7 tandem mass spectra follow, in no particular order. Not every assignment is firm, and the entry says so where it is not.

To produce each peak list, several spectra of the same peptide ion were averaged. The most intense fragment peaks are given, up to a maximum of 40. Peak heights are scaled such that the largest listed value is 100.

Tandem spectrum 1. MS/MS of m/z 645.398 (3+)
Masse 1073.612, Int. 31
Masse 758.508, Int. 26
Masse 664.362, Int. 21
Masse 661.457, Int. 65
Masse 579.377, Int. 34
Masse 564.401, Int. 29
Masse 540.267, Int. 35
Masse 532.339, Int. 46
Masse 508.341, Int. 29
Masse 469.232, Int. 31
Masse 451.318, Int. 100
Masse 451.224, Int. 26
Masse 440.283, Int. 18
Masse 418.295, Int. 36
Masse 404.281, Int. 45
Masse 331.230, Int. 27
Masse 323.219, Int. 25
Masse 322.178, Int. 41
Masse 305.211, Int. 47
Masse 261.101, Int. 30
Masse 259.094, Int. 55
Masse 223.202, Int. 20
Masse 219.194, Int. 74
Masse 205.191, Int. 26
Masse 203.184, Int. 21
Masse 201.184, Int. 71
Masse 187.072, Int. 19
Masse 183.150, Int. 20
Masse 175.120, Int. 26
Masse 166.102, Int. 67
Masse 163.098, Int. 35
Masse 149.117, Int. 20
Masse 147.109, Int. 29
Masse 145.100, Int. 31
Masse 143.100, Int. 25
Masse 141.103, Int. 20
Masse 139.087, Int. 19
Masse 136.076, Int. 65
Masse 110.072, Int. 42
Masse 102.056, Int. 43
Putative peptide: (+304.21)-VQLLEGEVTPLK(+304.21) (confidence 99%)
Intensity explained: 31% | Order taken from the database: E5-E7, V8-T9
Peaks accounted for:
Masse 1073.612, Int. 31 "b(7)"
Masse 758.508, Int. 26 "b(4)"
Masse 664.362, Int. 21 "unknown"
Masse 661.457, Int. 65 "y(3)"
Masse 579.377, Int. 34 "unknown"
Masse 564.401, Int. 29 "y(2)"
Masse 540.267, Int. 35 "unknown"
Masse 532.339, Int. 46 "b(2)"
Masse 508.341, Int. 29 "unknown"
Masse 469.232, Int. 31 "unknown"
Masse 451.318, Int. 100 "y(1)"
Masse 451.224, Int. 26 "unknown"
Masse 440.283, Int. 18 "unknown"
Masse 418.295, Int. 36 "unknown"
Masse 404.281, Int. 45 "b(1)"
Masse 331.230, Int. 27 "y(3)²⁺"
Masse 323.219, Int. 25 "unknown"
Masse 322.178, Int. 41 "unknown"
Masse 305.211, Int. 47 "cleaved tag"
Masse 261.101, Int. 30 "unknown"
Masse 259.094, Int. 55 "unknown"
Masse 223.202, Int. 20 "unknown"
Masse 219.194, Int. 74 "unknown"
Masse 205.191, Int. 26 "unknown"
Masse 203.184, Int. 21 "unknown"
Masse 201.184, Int. 71 "unknown"
Masse 187.072, Int. 19 "unknown"
Masse 183.150, Int. 20 "unknown"
Masse 175.120, Int. 26 "unknown"
Masse 166.102, Int. 67 "unknown"
Masse 163.098, Int. 35 "unknown"
Masse 149.117, Int. 20 "unknown"
Masse 147.109, Int. 29 "unknown"
Masse 145.100, Int. 31 "unknown"
Masse 143.100, Int. 25 "unknown"
Masse 141.103, Int. 20 "unknown"
Masse 139.087, Int. 19 "unknown"
Masse 136.076, Int. 65 "unknown"
Masse 110.072, Int. 42 "unknown"
Masse 102.056, Int. 43 "immonium E"

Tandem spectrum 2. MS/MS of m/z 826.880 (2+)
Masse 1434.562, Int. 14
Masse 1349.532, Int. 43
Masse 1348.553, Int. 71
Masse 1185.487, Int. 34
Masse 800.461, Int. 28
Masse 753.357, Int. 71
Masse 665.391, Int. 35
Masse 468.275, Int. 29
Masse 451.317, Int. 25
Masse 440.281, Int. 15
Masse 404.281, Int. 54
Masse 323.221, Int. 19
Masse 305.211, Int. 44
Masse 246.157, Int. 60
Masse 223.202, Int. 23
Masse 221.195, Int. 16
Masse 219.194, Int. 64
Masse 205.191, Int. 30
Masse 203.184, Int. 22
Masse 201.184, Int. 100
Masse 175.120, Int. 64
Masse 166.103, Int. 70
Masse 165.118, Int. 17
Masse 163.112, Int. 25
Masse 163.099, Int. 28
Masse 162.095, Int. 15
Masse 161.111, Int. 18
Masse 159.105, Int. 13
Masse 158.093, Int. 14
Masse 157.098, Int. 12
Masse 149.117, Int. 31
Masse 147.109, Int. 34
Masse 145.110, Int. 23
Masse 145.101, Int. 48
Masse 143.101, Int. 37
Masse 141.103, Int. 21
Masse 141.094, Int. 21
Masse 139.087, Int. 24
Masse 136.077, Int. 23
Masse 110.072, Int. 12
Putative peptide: (+304.21)-YGEMDGYSAEAR (confidence 90%)
Intensity explained: 26% | Order taken from the database: G2-D5, G6-E10
Peaks accounted for:
Masse 1434.562, Int. 14 "unknown"
Masse 1349.532, Int. 43 "unknown"
Masse 1348.553, Int. 71 "unknown"
Masse 1185.487, Int. 34 "y(11)"
Masse 800.461, Int. 28 "unknown"
Masse 753.357, Int. 71 "y(7)"
Masse 665.391, Int. 35 "unknown"
Masse 468.275, Int. 29 "b(1)"
Masse 451.317, Int. 25 "unknown"
Masse 440.281, Int. 15 "a(1)"
Masse 404.281, Int. 54 "unknown"
Masse 323.221, Int. 19 "unknown"
Masse 305.211, Int. 44 "cleaved tag"
Masse 246.157, Int. 60 "y(2)"
Masse 223.202, Int. 23 "unknown"
Masse 221.195, Int. 16 "unknown"
Masse 219.194, Int. 64 "unknown"
Masse 205.191, Int. 30 "unknown"
Masse 203.184, Int. 22 "unknown"
Masse 201.184, Int. 100 "unknown"
Masse 175.120, Int. 64 "y(1)"
Masse 166.103, Int. 70 "unknown"
Masse 165.118, Int. 17 "unknown"
Masse 163.112, Int. 25 "unknown"
Masse 163.099, Int. 28 "unknown"
Masse 162.095, Int. 15 "unknown"
Masse 161.111, Int. 18 "unknown"
Masse 159.105, Int. 13 "unknown"
Masse 158.093, Int. 14 "y(1)-NH3"
Masse 157.098, Int. 12 "unknown"
Masse 149.117, Int. 31 "unknown"
Masse 147.109, Int. 34 "unknown"
Masse 145.110, Int. 23 "unknown"
Masse 145.101, Int. 48 "unknown"
Masse 143.101, Int. 37 "unknown"
Masse 141.103, Int. 21 "unknown"
Masse 141.094, Int. 21 "unknown"
Masse 139.087, Int. 24 "unknown"
Masse 136.077, Int. 23 "immonium Y"
Masse 110.072, Int. 12 "unknown"

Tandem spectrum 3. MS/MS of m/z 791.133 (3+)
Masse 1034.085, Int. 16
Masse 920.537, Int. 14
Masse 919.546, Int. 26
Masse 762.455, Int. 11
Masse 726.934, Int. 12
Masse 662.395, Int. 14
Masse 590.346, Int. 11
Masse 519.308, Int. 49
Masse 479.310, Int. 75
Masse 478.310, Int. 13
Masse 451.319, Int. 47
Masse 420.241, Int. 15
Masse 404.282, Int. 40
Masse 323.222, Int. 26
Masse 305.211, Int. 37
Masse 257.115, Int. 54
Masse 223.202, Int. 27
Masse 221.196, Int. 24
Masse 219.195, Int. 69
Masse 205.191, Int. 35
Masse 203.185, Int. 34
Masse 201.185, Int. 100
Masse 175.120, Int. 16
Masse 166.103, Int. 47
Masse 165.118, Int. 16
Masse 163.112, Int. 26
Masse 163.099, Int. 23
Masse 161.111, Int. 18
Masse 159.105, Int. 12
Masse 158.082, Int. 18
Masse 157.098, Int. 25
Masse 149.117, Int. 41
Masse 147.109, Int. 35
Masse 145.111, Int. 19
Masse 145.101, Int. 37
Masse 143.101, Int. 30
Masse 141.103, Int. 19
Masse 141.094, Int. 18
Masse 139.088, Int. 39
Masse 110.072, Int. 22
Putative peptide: (+304.21)-VN(+0.98)ASTLK(+304.21)EPEEIK(+304.21) (confidence 99%)
Intensity explained: 20% | Order taken from the database: S4-E8, P9-I12
Peaks accounted for:
Masse 1034.085, Int. 16 "unknown"
Masse 920.537, Int. 14 "y(5) 13C"
Masse 919.546, Int. 26 "y(5)"
Masse 762.455, Int. 11 "unknown"
Masse 726.934, Int. 12 "b(8)²⁺"
Masse 662.395, Int. 14 "unknown"
Masse 590.346, Int. 11 "b(3)"
Masse 519.308, Int. 49 "b(2)"
Masse 479.310, Int. 75 "unknown"
Masse 478.310, Int. 13 "unknown"
Masse 451.319, Int. 47 "y(1)"
Masse 420.241, Int. 15 "unknown"
Masse 404.282, Int. 40 "b(1)"
Masse 323.222, Int. 26 "unknown"
Masse 305.211, Int. 37 "cleaved tag"
Masse 257.115, Int. 54 "unknown"
Masse 223.202, Int. 27 "unknown"
Masse 221.196, Int. 24 "unknown"
Masse 219.195, Int. 69 "unknown"
Masse 205.191, Int. 35 "unknown"
Masse 203.185, Int. 34 "unknown"
Masse 201.185, Int. 100 "unknown"
Masse 175.120, Int. 16 "unknown"
Masse 166.103, Int. 47 "unknown"
Masse 165.118, Int. 16 "unknown"
Masse 163.112, Int. 26 "unknown"
Masse 163.099, Int. 23 "unknown"
Masse 161.111, Int. 18 "unknown"
Masse 159.105, Int. 12 "unknown"
Masse 158.082, Int. 18 "unknown"
Masse 157.098, Int. 25 "unknown"
Masse 149.117, Int. 41 "unknown"
Masse 147.109, Int. 35 "unknown"
Masse 145.111, Int. 19 "unknown"
Masse 145.101, Int. 37 "unknown"
Masse 143.101, Int. 30 "unknown"
Masse 141.103, Int. 19 "unknown"
Masse 141.094, Int. 18 "unknown"
Masse 139.088, Int. 39 "unknown"
Masse 110.072, Int. 22 "unknown"

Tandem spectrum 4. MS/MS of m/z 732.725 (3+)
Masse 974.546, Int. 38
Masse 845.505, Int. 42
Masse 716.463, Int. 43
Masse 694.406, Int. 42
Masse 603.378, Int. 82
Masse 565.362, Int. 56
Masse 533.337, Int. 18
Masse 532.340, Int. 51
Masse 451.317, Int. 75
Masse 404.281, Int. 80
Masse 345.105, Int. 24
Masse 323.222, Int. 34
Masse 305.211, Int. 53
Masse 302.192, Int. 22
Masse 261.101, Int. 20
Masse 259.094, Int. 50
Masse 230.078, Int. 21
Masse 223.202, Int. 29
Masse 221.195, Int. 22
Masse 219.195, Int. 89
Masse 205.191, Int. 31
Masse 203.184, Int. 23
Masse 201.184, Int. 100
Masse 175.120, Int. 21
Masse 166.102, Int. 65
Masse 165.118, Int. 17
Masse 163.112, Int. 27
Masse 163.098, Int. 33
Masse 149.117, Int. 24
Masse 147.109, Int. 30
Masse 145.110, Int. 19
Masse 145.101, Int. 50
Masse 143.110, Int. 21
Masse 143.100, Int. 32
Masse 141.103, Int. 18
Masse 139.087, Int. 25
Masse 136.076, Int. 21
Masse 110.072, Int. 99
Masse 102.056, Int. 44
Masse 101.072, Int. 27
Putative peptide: (+304.21)-VQALEEANN(+0.98)DLENK(+304.21) (confidence 50%); or (+304.21)-VQALEEAN(+0.98)NDLENK(+304.21) (confidence 50%)
Peaks accounted for (best match):
Masse 974.546, Int. 38 "b(6)"
Masse 845.505, Int. 42 "b(5)"
Masse 716.463, Int. 43 "b(4)"
Masse 694.406, Int. 42 "y(3)"
Masse 603.378, Int. 82 "b(3)"
Masse 565.362, Int. 56 "y(2)"
Masse 533.337, Int. 18 "b(2) 13C"
Masse 532.340, Int. 51 "b(2)"
Masse 451.317, Int. 75 "y(1)"
Masse 404.281, Int. 80 "b(1)"
Masse 345.105, Int. 24 "int. NN(+0.98)D"
Masse 323.222, Int. 34 "unknown"
Masse 305.211, Int. 53 "cleaved tag"
Masse 302.192, Int. 22 "unknown"
Masse 261.101, Int. 20 "unknown"
Masse 259.094, Int. 50 "unknown"
Masse 230.078, Int. 21 "unknown"
Masse 223.202, Int. 29 "unknown"
Masse 221.195, Int. 22 "unknown"
Masse 219.195, Int. 89 "unknown"
Masse 205.191, Int. 31 "unknown"
Masse 203.184, Int. 23 "unknown"
Masse 201.184, Int. 100 "unknown"
Masse 175.120, Int. 21 "unknown"
Masse 166.102, Int. 65 "unknown"
Masse 165.118, Int. 17 "unknown"
Masse 163.112, Int. 27 "unknown"
Masse 163.098, Int. 33 "unknown"
Masse 149.117, Int. 24 "unknown"
Masse 147.109, Int. 30 "unknown"
Masse 145.110, Int. 19 "unknown"
Masse 145.101, Int. 50 "unknown"
Masse 143.110, Int. 21 "unknown"
Masse 143.100, Int. 32 "unknown"
Masse 141.103, Int. 18 "unknown"
Masse 139.087, Int. 25 "unknown"
Masse 136.076, Int. 21 "unknown"
Masse 110.072, Int. 99 "unknown"
Masse 102.056, Int. 44 "immonium E"
Masse 101.072, Int. 27 "immonium Q"

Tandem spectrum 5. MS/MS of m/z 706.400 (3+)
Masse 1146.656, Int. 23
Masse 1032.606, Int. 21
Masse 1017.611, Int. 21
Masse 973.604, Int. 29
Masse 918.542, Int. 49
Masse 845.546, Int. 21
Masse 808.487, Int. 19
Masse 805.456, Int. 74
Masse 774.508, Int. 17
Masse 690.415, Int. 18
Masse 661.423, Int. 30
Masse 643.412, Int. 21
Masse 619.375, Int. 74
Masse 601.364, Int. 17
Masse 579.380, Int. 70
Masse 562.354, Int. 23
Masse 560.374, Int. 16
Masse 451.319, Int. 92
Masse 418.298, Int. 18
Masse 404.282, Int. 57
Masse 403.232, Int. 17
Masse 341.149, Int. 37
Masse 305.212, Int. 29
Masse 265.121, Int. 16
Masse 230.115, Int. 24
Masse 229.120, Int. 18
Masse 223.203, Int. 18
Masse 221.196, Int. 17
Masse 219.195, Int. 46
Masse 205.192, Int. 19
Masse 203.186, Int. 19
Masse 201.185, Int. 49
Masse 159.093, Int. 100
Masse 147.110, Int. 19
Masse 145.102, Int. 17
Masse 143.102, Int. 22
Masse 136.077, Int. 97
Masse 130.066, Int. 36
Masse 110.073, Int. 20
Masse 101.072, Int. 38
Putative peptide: (+304.21)-VSQWLVEYTQQK(+304.21) (confidence 99%)
Intensity explained: 63% | Order taken from the database: S2-Q3, T9-Q10
Peaks accounted for:
Masse 1146.656, Int. 23 "b(7)"
Masse 1032.606, Int. 21 "unknown"
Masse 1017.611, Int. 21 "b(6)"
Masse 973.604, Int. 29 "unknown"
Masse 918.542, Int. 49 "b(5)"
Masse 845.546, Int. 21 "unknown"
Masse 808.487, Int. 19 "y(4)"
Masse 805.456, Int. 74 "b(4)"
Masse 774.508, Int. 17 "unknown"
Masse 690.415, Int. 18 "y(3)-NH3"
Masse 661.423, Int. 30 "unknown"
Masse 643.412, Int. 21 "unknown"
Masse 619.375, Int. 74 "b(3)"
Masse 601.364, Int. 17 "b(3)-H2O"
Masse 579.380, Int. 70 "y(2)"
Masse 562.354, Int. 23 "y(2)-NH3"
Masse 560.374, Int. 16 "unknown"
Masse 451.319, Int. 92 "y(1)"
Masse 418.298, Int. 18 "unknown"
Masse 404.282, Int. 57 "b(1)"
Masse 403.232, Int. 17 "unknown"
Masse 341.149, Int. 37 "unknown"
Masse 305.212, Int. 29 "cleaved tag"
Masse 265.121, Int. 16 "int. YT"
Masse 230.115, Int. 24 "int. TQ"
Masse 229.120, Int. 18 "int. VE"
Masse 223.203, Int. 18 "unknown"
Masse 221.196, Int. 17 "unknown"
Masse 219.195, Int. 46 "unknown"
Masse 205.192, Int. 19 "unknown"
Masse 203.186, Int. 19 "unknown"
Masse 201.185, Int. 49 "unknown"
Masse 159.093, Int. 100 "immonium W"
Masse 147.110, Int. 19 "unknown"
Masse 145.102, Int. 17 "unknown"
Masse 143.102, Int. 22 "unknown"
Masse 136.077, Int. 97 "immonium Y"
Masse 130.066, Int. 36 "unknown"
Masse 110.073, Int. 20 "unknown"
Masse 101.072, Int. 38 "immonium Q"

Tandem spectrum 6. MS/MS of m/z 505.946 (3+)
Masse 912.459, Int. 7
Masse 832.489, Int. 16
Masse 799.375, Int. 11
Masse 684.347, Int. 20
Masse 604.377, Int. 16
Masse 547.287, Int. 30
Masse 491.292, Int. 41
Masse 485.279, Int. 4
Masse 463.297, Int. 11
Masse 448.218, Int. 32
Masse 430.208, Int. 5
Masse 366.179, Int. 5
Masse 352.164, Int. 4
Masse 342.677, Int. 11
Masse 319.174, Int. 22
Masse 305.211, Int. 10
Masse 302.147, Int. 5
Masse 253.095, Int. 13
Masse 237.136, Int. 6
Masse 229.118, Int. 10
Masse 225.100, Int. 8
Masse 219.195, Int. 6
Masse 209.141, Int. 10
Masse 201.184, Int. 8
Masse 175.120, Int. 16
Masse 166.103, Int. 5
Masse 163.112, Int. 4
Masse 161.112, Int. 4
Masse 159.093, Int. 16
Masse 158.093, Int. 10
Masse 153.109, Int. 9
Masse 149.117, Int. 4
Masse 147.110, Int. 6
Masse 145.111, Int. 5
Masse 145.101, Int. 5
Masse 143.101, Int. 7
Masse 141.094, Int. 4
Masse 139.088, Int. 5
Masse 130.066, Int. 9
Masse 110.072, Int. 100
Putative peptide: (+304.21)-WILDHVEGSR (confidence 99%)
Intensity explained: 84% | Order taken from the database: G8-S9
Peaks accounted for:
Masse 912.459, Int. 7 "y(8)"
Masse 832.489, Int. 16 "b(4)"
Masse 799.375, Int. 11 "y(7)"
Masse 684.347, Int. 20 "y(6)"
Masse 604.377, Int. 16 "b(2)"
Masse 547.287, Int. 30 "y(5)"
Masse 491.292, Int. 41 "b(1)"
Masse 485.279, Int. 4 "b(5)²⁺"
Masse 463.297, Int. 11 "a(1)"
Masse 448.218, Int. 32 "y(4)"
Masse 430.208, Int. 5 "y(4)-H2O"
Masse 366.179, Int. 5 "int. LDH"
Masse 352.164, Int. 4 "int. DHV"
Masse 342.677, Int. 11 "y(6)²⁺"
Masse 319.174, Int. 22 "y(3)"
Masse 305.211, Int. 10 "cleaved tag"
Masse 302.147, Int. 5 "y(3)-NH3"
Masse 253.095, Int. 13 "int. DH"
Masse 237.136, Int. 6 "int. HV"
Masse 229.118, Int. 10 "int. LD"
Masse 225.100, Int. 8 "int. DH-CO"
Masse 219.195, Int. 6 "unknown"
Masse 209.141, Int. 10 "int. HV-CO"
Masse 201.184, Int. 8 "unknown"
Masse 175.120, Int. 16 "y(1)"
Masse 166.103, Int. 5 "unknown"
Masse 163.112, Int. 4 "unknown"
Masse 161.112, Int. 4 "unknown"
Masse 159.093, Int. 16 "immonium W"
Masse 158.093, Int. 10 "y(1)-NH3"
Masse 153.109, Int. 9 "unknown"
Masse 149.117, Int. 4 "unknown"
Masse 147.110, Int. 6 "unknown"
Masse 145.111, Int. 5 "unknown"
Masse 145.101, Int. 5 "unknown"
Masse 143.101, Int. 7 "unknown"
Masse 141.094, Int. 4 "unknown"
Masse 139.088, Int. 5 "unknown"
Masse 130.066, Int. 9 "unknown"
Masse 110.072, Int. 100 "immonium H"

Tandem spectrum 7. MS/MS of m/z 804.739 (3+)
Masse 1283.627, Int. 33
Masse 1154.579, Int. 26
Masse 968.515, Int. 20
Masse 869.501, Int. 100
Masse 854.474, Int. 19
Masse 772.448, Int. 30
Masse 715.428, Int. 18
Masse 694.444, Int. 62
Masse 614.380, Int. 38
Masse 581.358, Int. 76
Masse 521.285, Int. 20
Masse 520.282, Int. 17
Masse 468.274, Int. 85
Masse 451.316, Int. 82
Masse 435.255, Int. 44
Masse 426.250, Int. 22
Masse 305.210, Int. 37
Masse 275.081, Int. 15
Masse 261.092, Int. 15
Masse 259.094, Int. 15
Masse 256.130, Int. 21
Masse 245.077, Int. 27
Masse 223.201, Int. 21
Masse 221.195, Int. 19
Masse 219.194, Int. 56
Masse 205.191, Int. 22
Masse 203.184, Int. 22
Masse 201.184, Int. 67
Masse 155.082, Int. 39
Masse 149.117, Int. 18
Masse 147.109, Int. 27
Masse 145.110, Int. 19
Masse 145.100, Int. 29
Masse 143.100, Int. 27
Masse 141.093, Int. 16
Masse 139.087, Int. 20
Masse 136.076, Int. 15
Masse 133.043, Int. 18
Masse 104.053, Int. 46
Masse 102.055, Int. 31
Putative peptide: (+304.21)-YLLC(+57.02)NADEMEPGTYK(+304.21) (confidence 99%)
Intensity explained: 69% | Order taken from the database: A6-D7, M9-E10
Peaks accounted for:
Masse 1283.627, Int. 33 "b(8)"
Masse 1154.579, Int. 26 "b(7)"
Masse 968.515, Int. 20 "b(5)"
Masse 869.501, Int. 100 "y(5)"
Masse 854.474, Int. 19 "b(4)"
Masse 772.448, Int. 30 "y(4)"
Masse 715.428, Int. 18 "y(3)"
Masse 694.444, Int. 62 "b(3)"
Masse 614.380, Int. 38 "y(2)"
Masse 581.358, Int. 76 "b(2)"
Masse 521.285, Int. 20 "unknown"
Masse 520.282, Int. 17 "unknown"
Masse 468.274, Int. 85 "b(1)"
Masse 451.316, Int. 82 "y(1)"
Masse 435.255, Int. 44 "y(5)²⁺"
Masse 426.250, Int. 22 "y(5)-H2O²⁺"
Masse 305.210, Int. 37 "cleaved tag"
Masse 275.081, Int. 15 "int. C(+57.02)N"
Masse 261.092, Int. 15 "int. EM"
Masse 259.094, Int. 15 "unknown"
Masse 256.130, Int. 21 "int. PGT"
Masse 245.077, Int. 27 "int. DE"
Masse 223.201, Int. 21 "unknown"
Masse 221.195, Int. 19 "unknown"
Masse 219.194, Int. 56 "unknown"
Masse 205.191, Int. 22 "unknown"
Masse 203.184, Int. 22 "unknown"
Masse 201.184, Int. 67 "unknown"
Masse 155.082, Int. 39 "int. PG"
Masse 149.117, Int. 18 "unknown"
Masse 147.109, Int. 27 "unknown"
Masse 145.110, Int. 19 "unknown"
Masse 145.100, Int. 29 "unknown"
Masse 143.100, Int. 27 "unknown"
Masse 141.093, Int. 16 "unknown"
Masse 139.087, Int. 20 "unknown"
Masse 136.076, Int. 15 "immonium Y"
Masse 133.043, Int. 18 "immonium C(cam)"
Masse 104.053, Int. 46 "immonium M"
Masse 102.055, Int. 31 "immonium E"

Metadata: The biological source of the sample is Escherichia coli. Fragmentation by HCD.